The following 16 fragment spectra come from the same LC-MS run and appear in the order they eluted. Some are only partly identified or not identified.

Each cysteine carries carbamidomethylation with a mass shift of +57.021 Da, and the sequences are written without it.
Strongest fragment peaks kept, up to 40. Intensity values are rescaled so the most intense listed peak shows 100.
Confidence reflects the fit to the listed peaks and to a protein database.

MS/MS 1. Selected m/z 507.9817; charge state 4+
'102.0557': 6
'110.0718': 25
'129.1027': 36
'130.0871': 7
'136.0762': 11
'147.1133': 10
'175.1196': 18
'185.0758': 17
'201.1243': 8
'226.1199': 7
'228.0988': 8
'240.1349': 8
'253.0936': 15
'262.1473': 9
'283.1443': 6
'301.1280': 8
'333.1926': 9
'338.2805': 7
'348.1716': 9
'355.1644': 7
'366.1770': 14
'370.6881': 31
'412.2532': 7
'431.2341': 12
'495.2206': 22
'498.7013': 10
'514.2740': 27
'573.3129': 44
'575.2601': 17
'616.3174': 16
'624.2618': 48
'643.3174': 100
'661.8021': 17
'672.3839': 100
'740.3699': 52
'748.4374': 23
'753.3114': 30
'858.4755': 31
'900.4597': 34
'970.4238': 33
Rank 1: HDIEEEKDDEEERLDK (prob. 90%)
Matched intensity: 25%
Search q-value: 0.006
Precursor neutral mass: 2027.898 Da
Stretches of unproven order: H1-D2, K7-D15
Peak annotations:
y1: 147.1133
b2: 253.0936
b3: 366.1770
b4: 495.2206
b5: 624.2618
b6: 753.3114
y1-H2O: 129.1027
y1-NH3: 130.0871
b3-H2O: 348.1716
E immonium: 102.0557
H immonium: 110.0718

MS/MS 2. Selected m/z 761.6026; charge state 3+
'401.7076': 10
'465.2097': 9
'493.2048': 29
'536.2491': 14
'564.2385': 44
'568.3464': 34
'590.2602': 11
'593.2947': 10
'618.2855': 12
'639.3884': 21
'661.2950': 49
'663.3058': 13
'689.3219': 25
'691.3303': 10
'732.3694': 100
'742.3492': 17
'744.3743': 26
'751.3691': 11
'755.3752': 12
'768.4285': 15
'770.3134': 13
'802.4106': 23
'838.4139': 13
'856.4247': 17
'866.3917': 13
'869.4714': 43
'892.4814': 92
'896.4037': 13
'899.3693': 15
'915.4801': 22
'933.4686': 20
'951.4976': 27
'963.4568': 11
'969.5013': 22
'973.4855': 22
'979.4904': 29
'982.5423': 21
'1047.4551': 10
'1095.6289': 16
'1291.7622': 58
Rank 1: not identified
Precursor neutral mass: 2281.786 Da

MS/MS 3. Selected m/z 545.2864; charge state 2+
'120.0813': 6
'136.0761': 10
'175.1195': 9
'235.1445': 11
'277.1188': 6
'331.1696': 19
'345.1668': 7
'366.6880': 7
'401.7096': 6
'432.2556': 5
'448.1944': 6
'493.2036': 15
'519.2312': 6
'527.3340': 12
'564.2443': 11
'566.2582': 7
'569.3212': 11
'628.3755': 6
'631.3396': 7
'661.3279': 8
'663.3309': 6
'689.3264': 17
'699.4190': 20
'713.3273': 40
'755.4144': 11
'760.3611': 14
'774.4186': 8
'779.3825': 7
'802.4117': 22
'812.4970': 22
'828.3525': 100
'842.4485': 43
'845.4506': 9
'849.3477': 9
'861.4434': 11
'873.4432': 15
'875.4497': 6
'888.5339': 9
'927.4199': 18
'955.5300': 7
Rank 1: no reliable match
Precursor neutral mass: 1088.558 Da

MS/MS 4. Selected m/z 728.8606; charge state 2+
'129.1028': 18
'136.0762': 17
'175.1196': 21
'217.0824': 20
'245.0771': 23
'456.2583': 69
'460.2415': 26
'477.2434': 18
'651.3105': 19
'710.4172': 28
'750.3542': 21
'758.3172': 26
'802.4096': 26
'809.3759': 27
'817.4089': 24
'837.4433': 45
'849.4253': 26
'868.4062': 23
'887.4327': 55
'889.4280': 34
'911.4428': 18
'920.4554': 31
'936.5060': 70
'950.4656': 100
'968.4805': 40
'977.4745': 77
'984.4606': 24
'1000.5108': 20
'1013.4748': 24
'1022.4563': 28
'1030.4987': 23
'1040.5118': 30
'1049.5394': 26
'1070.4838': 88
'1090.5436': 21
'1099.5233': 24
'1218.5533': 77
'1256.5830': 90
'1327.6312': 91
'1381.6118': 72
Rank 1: KADTEEEFLAFR as its M+1 isotope (prob. 30%); or EMM[+15.9949]LVTSGAVAFGK (prob. 30%)
Precursor neutral mass: 1455.707 Da (M+1 peak)
Peak annotations (best match):
y1: 175.1196
y8: 1040.5118
y10: 1256.5830
y11: 1327.6312

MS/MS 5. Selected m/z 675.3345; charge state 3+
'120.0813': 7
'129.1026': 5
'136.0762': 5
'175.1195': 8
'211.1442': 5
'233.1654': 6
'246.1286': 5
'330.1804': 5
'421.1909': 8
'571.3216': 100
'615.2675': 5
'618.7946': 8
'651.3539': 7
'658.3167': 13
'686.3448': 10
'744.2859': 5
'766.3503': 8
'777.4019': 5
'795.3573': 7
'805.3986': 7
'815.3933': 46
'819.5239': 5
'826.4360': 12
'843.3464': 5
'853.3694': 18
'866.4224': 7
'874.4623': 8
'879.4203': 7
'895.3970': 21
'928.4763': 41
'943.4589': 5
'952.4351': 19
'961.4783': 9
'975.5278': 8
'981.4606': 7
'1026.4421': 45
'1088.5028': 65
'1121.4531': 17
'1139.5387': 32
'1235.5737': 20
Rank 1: unidentified
Precursor neutral mass: 2022.982 Da

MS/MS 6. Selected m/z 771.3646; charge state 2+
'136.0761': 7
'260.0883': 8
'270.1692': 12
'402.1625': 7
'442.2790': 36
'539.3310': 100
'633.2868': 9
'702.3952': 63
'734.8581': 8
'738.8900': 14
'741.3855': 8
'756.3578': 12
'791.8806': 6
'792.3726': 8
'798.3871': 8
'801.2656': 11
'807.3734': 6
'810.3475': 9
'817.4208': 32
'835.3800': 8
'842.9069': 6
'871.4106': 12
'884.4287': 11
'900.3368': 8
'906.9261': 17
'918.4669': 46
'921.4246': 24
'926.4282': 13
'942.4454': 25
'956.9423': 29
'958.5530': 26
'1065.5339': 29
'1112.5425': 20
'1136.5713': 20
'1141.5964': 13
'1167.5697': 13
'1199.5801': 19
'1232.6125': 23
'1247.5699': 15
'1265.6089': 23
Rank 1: unknown
Precursor neutral mass: 1540.715 Da

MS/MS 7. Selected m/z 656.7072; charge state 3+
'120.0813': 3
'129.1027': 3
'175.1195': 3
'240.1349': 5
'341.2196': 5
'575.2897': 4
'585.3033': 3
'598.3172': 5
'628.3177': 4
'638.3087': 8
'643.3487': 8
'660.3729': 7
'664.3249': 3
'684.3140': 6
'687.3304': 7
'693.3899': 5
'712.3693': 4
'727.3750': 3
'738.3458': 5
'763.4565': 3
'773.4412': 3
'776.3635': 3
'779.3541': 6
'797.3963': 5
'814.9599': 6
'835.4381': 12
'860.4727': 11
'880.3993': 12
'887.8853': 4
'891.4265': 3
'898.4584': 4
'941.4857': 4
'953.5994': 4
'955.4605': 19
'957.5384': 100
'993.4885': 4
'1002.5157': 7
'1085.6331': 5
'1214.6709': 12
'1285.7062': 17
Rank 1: APAVLMVAEKPSIAETIAR as its M+1 isotope (prob. 90%)
Matched intensity: 53%
Precursor neutral mass: 1967.100 Da (M+1 peak)
Stretches of unproven order: A1-A3, L5-V7, A14-A18
Peak annotations:
y1: 175.1195
y6: 660.3729
y7: 773.4412
y8: 860.4727
y9: 957.5384
y10: 1085.6331
y11: 1214.6709
y12: 1285.7062
y12(2+): 643.3487
y15(2+): 814.9599
b3: 240.1349

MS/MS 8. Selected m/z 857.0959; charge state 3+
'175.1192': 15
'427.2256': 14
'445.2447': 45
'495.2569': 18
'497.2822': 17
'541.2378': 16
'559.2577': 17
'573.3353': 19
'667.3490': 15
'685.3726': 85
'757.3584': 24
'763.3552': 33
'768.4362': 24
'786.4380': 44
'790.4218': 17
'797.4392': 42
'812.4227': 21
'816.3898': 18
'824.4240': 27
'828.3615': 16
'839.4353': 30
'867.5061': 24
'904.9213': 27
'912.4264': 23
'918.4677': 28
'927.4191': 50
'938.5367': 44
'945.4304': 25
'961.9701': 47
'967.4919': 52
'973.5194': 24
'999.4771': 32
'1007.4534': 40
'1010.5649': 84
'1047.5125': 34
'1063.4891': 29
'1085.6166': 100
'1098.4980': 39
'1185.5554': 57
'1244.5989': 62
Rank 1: unidentified
Precursor neutral mass: 2568.266 Da
Several fragments fit a peptide of similar m/z: SSGPTSLFAVTVAPPGAR, charge 2, m/z 857.96; its peaks: y1 175.1192, y5 497.2822, y8 768.4362, y9 867.5061, y10 938.5367, y11 1085.6166

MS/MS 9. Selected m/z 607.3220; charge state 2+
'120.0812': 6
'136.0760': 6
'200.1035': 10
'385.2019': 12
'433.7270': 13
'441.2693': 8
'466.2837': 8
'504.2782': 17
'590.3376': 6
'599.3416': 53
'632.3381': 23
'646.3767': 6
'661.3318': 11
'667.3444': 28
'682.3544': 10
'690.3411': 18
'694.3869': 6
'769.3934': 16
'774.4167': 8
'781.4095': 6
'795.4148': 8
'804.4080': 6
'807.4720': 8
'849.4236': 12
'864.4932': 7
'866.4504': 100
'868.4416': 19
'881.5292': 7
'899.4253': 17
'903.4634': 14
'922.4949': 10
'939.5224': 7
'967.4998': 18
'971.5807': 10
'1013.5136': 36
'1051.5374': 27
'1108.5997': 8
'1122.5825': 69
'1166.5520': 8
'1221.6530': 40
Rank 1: TVFSTREAFR (prob. 40%)
Precursor neutral mass: 1212.629 Da
Peak annotations:
y7: 866.4504
y7(2+): 433.7270
y8: 1013.5136
y5-NH3: 661.3318
y7-NH3: 849.4236
F immonium: 120.0812
Probable second peptide in the scan: LSAQAQVAEDILDKYR, charge 3, m/z 607.32; its peaks: y5 694.3869, y6 807.4720, y7 922.4949, y8 1051.5374, y9 1122.5825, y10 1221.6530

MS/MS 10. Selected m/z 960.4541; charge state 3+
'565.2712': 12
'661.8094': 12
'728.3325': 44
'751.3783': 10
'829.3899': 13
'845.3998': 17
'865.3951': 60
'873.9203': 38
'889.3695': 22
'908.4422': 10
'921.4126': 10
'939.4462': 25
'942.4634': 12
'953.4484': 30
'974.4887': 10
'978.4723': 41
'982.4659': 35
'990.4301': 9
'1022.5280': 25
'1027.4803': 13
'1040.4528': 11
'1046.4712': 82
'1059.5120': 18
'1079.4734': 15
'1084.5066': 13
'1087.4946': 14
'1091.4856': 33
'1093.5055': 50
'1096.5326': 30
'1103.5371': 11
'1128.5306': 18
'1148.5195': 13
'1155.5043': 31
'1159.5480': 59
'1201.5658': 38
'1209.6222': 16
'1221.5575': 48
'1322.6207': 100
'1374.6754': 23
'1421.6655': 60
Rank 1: no peptide assigned
Precursor neutral mass: 2878.340 Da

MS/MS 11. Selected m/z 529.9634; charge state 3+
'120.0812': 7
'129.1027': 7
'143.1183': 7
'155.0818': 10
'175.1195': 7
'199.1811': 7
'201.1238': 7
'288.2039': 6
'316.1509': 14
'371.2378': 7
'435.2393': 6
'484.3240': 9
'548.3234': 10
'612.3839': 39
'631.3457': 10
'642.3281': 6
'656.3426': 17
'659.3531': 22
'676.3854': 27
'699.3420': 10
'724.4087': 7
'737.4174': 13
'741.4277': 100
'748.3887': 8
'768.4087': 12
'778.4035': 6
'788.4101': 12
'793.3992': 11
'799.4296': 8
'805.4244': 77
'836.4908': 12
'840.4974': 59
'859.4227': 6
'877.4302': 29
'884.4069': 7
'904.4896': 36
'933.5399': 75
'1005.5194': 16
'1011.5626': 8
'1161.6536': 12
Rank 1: AVVAELKEEMDLLK (prob. 60%)
Precursor neutral mass: 1586.868 Da
Peak annotations:
y6: 748.3887
y7: 877.4302
y8: 1005.5194
b8: 840.4974
y1-H2O: 129.1027
y7-H2O: 859.4227
a2: 143.1183

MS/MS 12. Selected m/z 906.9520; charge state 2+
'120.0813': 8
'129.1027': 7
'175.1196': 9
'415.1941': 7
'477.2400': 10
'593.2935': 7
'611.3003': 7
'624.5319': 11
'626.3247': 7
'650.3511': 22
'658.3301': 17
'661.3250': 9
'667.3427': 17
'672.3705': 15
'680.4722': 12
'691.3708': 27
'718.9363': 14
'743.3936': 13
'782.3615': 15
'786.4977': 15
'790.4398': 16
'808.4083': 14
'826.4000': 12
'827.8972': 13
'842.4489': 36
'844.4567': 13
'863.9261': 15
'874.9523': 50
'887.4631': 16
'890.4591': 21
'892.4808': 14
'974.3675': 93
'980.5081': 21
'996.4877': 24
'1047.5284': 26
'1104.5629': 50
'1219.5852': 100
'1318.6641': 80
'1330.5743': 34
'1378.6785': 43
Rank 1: unidentified
Precursor neutral mass: 1811.889 Da

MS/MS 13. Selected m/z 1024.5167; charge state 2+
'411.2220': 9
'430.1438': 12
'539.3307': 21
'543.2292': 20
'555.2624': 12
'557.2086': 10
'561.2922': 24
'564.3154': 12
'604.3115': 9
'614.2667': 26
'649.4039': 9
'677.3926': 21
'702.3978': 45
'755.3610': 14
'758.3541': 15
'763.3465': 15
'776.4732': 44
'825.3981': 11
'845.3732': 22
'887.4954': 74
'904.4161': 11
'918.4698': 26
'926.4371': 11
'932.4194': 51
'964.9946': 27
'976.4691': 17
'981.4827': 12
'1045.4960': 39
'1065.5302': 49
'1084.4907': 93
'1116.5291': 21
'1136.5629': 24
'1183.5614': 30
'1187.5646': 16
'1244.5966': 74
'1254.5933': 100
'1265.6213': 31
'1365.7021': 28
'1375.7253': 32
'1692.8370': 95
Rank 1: GLPALENVAVSSFSDGLDEK (prob. 90%)
Matched intensity: 29%
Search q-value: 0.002
Precursor neutral mass: 2047.019 Da
Stretches of unproven order: G1-V8, S11-F13, S14-D15, G16-K20
Peak annotations:
y5: 561.2922
y7: 763.3465
y10: 1084.4907
y11: 1183.5614
y12: 1254.5933
y16-NH3: 1692.8370

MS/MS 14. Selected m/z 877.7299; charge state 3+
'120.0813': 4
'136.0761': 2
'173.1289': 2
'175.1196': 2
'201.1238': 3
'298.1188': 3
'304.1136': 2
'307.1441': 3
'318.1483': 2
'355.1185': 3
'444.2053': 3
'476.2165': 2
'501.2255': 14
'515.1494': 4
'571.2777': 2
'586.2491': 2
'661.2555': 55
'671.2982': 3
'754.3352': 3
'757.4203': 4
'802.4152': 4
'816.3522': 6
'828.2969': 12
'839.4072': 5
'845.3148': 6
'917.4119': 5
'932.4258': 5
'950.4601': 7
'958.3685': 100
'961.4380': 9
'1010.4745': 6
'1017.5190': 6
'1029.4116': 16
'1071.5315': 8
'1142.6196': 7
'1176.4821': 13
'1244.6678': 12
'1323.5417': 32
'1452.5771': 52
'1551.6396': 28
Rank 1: unknown
Precursor neutral mass: 2630.168 Da

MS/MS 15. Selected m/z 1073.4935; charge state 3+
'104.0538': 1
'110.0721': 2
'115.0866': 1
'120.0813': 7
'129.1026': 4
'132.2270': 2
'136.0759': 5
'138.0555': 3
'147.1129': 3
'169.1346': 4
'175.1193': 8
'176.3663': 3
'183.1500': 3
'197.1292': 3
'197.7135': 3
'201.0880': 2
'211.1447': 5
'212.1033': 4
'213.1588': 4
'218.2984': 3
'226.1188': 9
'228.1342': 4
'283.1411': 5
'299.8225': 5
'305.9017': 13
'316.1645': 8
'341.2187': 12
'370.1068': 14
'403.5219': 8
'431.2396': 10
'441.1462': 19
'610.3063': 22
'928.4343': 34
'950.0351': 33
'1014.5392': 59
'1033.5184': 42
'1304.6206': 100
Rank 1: not identified
Precursor neutral mass: 3217.459 Da

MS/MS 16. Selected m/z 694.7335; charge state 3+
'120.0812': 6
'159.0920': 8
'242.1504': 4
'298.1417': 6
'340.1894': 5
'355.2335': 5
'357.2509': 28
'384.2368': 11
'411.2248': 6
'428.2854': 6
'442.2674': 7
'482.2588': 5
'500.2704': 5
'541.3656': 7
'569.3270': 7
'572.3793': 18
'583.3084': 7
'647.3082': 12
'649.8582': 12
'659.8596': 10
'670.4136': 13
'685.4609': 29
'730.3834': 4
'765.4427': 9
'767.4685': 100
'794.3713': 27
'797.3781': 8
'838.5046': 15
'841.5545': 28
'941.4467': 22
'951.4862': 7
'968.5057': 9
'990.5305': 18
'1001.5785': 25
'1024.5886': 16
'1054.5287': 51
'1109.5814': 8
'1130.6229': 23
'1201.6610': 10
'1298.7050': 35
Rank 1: AVLDGLLTPAECGVLLQLAK as its M+1 isotope (prob. 90%)
Matched intensity: 34%
Precursor neutral mass: 2081.179 Da (M+1 peak)
Stretches of unproven order: A1-L6, L7-T8, G13-V14, L16-K20
Peak annotations:
y5: 572.3793
y6: 685.4609
y8: 841.5545
y9: 1001.5785
y10: 1130.6229
y11: 1201.6610
y12: 1298.7050
y12(2+): 649.8582
b6: 569.3270
y4-NH3: 442.2674
b8-H2O: 765.4427
PAE internal: 298.1417
LLQ internal: 355.2335

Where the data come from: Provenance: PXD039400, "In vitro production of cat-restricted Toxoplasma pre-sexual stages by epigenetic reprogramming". Species listed for the study: Homo sapiens and Toxoplasma gondii RH. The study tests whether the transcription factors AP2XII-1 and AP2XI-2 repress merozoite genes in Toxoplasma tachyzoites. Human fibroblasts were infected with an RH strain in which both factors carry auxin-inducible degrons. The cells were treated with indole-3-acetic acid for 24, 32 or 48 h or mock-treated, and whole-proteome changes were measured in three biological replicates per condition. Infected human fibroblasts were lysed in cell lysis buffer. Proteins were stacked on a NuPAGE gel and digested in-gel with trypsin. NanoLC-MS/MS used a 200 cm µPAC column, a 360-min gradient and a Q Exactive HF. The sample: strain: RH AP2XII-1 mAID / AP2XI-2 mAID; material: infected human foreskin fibroblast cells; genotype: AP2XII-1 and AP2XI-2 conditional double knockdown (auxin-inducible degron); treatment: indole-3-acetic acid (AP2 depletion); time: 48 h; medium: DMEM with 10% fetal bovine serum. Enzymatic digestion was performed using trypsin. Recorded on Q Exactive HF.